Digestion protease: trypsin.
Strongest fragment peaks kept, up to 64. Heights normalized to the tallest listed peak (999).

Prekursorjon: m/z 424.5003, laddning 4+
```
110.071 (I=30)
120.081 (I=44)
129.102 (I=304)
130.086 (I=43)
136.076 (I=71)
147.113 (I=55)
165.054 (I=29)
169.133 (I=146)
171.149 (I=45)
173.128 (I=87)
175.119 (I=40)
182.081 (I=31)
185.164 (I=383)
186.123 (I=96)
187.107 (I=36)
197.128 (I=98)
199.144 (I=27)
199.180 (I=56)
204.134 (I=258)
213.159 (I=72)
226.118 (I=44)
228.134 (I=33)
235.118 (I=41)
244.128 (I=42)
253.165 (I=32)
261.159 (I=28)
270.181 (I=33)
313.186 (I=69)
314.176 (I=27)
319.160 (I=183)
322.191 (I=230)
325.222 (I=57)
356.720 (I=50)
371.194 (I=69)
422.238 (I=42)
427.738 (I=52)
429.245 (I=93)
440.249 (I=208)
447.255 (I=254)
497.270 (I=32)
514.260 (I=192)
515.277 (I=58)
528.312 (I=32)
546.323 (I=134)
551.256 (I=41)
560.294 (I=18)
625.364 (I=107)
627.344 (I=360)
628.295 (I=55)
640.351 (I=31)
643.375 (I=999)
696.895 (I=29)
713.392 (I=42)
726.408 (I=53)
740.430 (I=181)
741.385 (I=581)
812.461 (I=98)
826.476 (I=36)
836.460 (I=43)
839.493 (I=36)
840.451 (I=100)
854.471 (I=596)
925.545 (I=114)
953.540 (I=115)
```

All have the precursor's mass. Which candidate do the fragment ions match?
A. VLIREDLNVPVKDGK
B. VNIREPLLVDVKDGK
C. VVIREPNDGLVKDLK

Best fit: A
Matches among the b and y ions: 11 for A, 5 for B and 2 for C.

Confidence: 0.99
What each peak is: 129.102 = y1-H2O; 130.086 = y1-NH3; 147.113 = y1; 169.133 = int(VP-CO); 185.164 = a2; 186.123 = y2-H2O; 187.107 = y2-NH3; 197.128 = int(VP); 204.134 = y2; 213.159 = b2; 228.134 = int(LN); 244.128 = int(KD); 313.186 = y6-H2O²⁺; 319.160 = y3; 322.191 = y6²⁺; 325.222 = int(PVK); 429.245 = y4-H2O; 440.249 = int(PVKD); 447.255 = y4; 497.270 = int(PVKDG); 514.260 = int(IRED); 528.312 = y5-H2O; 546.323 = y5; 625.364 = y6-H2O; 643.375 = y6; 726.408 = b6; 839.493 = b7; 925.545 = a8; 953.540 = b8